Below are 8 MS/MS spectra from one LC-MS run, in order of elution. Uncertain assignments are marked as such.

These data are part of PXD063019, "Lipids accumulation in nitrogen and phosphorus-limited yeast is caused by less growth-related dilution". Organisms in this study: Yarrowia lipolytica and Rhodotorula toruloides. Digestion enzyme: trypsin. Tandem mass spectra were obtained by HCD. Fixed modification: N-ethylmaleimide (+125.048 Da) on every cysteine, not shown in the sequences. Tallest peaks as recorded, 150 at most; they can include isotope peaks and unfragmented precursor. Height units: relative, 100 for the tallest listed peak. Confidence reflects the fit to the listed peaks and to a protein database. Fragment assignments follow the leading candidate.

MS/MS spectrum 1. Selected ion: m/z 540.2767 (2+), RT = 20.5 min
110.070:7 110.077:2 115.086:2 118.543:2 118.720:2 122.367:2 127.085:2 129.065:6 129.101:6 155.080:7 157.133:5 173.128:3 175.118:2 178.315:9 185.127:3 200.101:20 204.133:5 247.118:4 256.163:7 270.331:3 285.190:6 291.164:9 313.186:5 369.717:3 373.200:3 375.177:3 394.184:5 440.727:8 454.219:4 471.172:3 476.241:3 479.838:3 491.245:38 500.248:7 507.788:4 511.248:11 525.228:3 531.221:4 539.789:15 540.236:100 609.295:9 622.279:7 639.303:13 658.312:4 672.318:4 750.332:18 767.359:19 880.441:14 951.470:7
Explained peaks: nothing assigned
Suggested sequence: not identified

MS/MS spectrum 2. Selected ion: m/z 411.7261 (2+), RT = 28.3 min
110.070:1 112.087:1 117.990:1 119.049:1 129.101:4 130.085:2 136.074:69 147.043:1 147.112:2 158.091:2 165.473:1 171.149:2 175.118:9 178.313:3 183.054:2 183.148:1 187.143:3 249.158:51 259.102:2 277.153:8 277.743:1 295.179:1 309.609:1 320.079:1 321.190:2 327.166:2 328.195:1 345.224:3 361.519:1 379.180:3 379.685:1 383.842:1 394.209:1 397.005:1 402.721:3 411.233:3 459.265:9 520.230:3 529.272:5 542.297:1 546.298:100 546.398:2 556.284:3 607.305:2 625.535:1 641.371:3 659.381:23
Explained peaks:
  175.118 y1
  345.224 y3
  459.265 y4
  546.298 y5
  659.381 y6
  277.153 b2
  158.091 y1-NH3
  328.195 y3-NH3
  529.272 y5-NH3
  641.371 y6-H2O
  321.190 y6-H2O^2+
  249.158 a2
  402.721 p-H2O^2+
  259.102 SNG internal
  112.087 immonium R-NH3
  136.074 immonium Y
Suggested sequence: YLSNGLR (prob. 85%)
Calculated monoisotopic mass: 821.4396 Da
Bond coverage: 5 of 6
Order not fixed by the main ion series: G5-L6

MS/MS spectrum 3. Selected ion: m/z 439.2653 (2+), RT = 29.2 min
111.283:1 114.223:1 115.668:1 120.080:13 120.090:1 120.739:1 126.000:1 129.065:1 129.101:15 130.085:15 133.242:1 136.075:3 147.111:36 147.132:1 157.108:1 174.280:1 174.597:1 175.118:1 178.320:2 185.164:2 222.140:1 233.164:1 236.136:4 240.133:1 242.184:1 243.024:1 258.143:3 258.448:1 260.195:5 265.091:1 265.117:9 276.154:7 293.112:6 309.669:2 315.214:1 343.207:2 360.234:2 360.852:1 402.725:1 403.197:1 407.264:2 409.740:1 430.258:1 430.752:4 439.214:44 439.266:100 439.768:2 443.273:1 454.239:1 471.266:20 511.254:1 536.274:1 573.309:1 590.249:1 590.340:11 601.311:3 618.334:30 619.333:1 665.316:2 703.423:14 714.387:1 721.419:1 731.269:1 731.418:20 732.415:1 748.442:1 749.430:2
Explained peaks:
  147.111 y1
  260.195 y2
  407.264 y3
  721.419 y6
  343.207 b3
  471.266 b4
  236.136 b4^2+
  618.334 b5
  309.669 b5^2+
  731.418 b6
  129.101 y1-H2O
  130.085 y1-NH3
  242.184 y2-H2O
  454.239 b4-NH3
  601.311 b5-NH3
  714.387 b6-NH3
  315.214 a3
  443.273 a4
  590.340 a5
  703.423 a6
  430.258 p-H2O^2+
  430.752 p-NH3^2+
  439.266 p^2+
  120.080 immonium F
  439.768 p^2+ iso1
  619.333 b5 iso1
  732.415 b6 iso1
Suggested sequence: RSVQFLK (prob. 65%)

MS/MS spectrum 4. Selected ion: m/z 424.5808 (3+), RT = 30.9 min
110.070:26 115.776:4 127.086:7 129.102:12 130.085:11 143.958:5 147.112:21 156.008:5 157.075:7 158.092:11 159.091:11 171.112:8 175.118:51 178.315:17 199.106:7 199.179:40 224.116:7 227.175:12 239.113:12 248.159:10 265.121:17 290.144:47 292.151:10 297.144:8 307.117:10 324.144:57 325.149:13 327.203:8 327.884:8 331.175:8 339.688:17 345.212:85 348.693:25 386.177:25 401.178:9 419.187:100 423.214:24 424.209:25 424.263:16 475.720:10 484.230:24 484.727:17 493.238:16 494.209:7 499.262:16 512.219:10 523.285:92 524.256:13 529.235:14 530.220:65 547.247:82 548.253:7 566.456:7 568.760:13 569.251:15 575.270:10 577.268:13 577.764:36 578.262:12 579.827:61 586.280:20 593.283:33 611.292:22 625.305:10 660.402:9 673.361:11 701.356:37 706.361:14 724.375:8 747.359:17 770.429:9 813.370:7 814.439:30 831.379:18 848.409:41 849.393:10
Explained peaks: nothing assigned
Suggested sequence: no peptide assigned
Some peaks fit a peptide that may have been co-isolated: VWHTSLQEDR, 3+, precursor 424.21. Ions: y1 175.118, y2 290.144, y3 419.187, b3 423.214, y4 547.247, b5 611.292, b6 724.375, y6 747.359, y7 848.409

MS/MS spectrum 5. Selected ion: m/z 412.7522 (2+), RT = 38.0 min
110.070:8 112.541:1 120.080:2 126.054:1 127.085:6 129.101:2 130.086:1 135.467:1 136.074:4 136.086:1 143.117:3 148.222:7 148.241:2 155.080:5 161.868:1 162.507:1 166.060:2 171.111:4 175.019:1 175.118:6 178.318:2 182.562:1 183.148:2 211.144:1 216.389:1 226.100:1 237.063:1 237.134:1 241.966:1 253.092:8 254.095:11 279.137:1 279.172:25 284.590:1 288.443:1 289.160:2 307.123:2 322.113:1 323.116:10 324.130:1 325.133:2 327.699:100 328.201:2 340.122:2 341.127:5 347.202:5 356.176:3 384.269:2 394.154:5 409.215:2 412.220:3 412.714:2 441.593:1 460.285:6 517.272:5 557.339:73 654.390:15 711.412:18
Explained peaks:
  175.118 y1
  347.202 y3
  460.285 y4
  557.339 y5
  279.172 y5^2+
  654.390 y6
  327.699 y6^2+
  711.412 y7
  171.111 b2
  143.117 a2
  127.085 GP-CO internal
  155.080 GP internal
  183.148 PI-CO internal
  211.144 PI internal
  328.201 y6^2+ iso1
Suggested sequence: LGPPITAR (prob. 95%)
Calculated monoisotopic mass: 823.4916 Da
Bond coverage: 6 of 7
Order not fixed by the main ion series: T6-A7

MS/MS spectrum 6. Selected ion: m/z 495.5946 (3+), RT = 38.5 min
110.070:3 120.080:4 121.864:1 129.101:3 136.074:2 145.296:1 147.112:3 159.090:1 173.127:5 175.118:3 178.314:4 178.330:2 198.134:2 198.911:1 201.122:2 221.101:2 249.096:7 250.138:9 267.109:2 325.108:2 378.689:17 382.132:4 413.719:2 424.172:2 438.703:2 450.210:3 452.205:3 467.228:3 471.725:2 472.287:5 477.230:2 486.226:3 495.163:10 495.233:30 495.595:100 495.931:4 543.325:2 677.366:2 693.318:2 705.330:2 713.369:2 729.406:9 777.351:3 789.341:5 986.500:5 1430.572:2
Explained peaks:
  175.118 y1
  472.287 y4
  543.325 y5
  729.406 y6
  986.500 y9
  250.138 b4^2+
  378.689 b7^2+
  471.725 b8^2+
  413.719 y7-H2O^2+
  495.595 p^3+
  159.090 immonium W
  495.931 p^3+ iso1
Suggested sequence: RRADAADWAPLSR (prob. 90%)
Calculated monoisotopic mass: 1483.7644 Da
Bond coverage: 5 of 12
Order not fixed by the main ion series: R1-D4, A5-D7, P10-S12

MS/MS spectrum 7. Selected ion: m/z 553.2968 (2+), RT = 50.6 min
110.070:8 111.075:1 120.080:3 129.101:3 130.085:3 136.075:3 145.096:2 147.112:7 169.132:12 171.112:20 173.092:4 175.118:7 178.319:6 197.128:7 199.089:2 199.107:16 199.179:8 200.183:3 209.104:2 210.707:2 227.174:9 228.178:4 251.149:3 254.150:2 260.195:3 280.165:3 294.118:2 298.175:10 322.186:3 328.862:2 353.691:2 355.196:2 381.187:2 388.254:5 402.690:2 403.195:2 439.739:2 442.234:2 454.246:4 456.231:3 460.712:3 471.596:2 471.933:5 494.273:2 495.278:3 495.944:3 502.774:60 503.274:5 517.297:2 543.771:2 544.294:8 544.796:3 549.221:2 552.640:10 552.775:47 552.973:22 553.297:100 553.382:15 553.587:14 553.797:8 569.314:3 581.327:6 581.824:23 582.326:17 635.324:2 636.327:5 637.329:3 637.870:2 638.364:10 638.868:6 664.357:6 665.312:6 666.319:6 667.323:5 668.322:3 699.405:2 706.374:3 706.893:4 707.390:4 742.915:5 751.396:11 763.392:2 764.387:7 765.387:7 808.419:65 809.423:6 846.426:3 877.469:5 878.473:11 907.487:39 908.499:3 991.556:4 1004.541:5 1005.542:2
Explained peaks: nothing assigned
Suggested sequence: unassigned

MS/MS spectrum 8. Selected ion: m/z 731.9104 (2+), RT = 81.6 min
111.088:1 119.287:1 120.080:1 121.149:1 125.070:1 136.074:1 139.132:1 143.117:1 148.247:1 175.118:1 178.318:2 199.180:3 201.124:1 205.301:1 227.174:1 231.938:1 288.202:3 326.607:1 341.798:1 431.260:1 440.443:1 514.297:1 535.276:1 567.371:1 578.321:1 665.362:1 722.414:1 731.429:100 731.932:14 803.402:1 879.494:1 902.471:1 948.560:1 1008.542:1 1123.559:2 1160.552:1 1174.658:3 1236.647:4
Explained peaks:
  431.260 y5
  578.321 y6
  665.362 y7
  879.494 y9
  1008.542 y10
  1123.559 y11
  1236.647 y12
  227.174 b2
  199.180 a2
  201.124 LS internal
  120.080 immonium F
Suggested sequence: LILDETLSFGAVGK (prob. 98%)
Calculated monoisotopic mass: 1461.8079 Da
Bond coverage: 7 of 13
Order not fixed by the main ion series: T6-L7, G10-K14